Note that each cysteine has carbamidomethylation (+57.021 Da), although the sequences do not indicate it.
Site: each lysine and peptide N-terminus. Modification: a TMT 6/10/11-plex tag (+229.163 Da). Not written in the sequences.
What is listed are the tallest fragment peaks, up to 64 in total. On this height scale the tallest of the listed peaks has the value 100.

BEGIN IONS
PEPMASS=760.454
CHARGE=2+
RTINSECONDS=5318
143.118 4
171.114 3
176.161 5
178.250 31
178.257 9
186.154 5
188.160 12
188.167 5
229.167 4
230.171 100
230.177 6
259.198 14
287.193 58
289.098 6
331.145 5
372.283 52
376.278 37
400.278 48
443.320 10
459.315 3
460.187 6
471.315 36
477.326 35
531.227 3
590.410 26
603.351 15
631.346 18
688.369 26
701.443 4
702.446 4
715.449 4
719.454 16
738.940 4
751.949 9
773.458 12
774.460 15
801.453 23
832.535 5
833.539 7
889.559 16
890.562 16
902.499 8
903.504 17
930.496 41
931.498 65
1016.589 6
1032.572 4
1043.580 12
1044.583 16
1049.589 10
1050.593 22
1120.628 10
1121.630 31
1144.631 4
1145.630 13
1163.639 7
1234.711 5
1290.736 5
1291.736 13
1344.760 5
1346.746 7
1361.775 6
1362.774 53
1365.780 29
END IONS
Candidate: GIACGLEITK - 99%
Calculated mass: 1518.8845 Da; Explained intensity: 62%; Bonds covered: 9 of 9; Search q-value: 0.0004; Protein match: Probable nicotinate-nucleotide pyrophosphorylase [carboxylating] (Dhaf_0158, B8FZE3); Protein positions: 45-54; Stretches of unproven order: none
Peak labels: 143.12 -> int GL-CO | 171.11 -> int GL | 230.17 -> whole tag | 259.20 -> a1 | 287.19 -> b1 | 289.10 -> int ACG | 331.15 -> int CGL | 372.28 -> a2 | 376.28 -> y1 | 400.28 -> b2 | 443.32 -> a3 | 459.32 -> y2-H2O | 460.19 -> int CGLE | 471.32 -> b3 | 477.33 -> y2 | 590.41 -> y3 | 603.35 -> a4 | 631.35 -> b4 | 688.37 -> b5 | 701.44 -> y4-H2O | 719.45 -> y4 | 773.46 -> a6 | 801.45 -> b6 | 832.54 -> y5 | 889.56 -> y6 | 890.56 -> y6 isotope | 902.50 -> a7 | 930.50 -> b7 | 1032.57 -> y7-NH3 | 1043.58 -> b8 | 1049.59 -> y7 | 1120.63 -> y8 | 1144.63 -> b9

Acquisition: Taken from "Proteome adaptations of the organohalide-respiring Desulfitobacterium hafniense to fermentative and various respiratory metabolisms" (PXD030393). The biological material was derived from Desulfitobacterium hafniense DCB-2. Conditions of this sample: strain: DCB-2; material: cells; extract: OFF-Gel peptide fraction; fraction: 06. The enzyme used for digestion was trypsin. These are HCD spectra acquired on Orbitrap Fusion Lumos.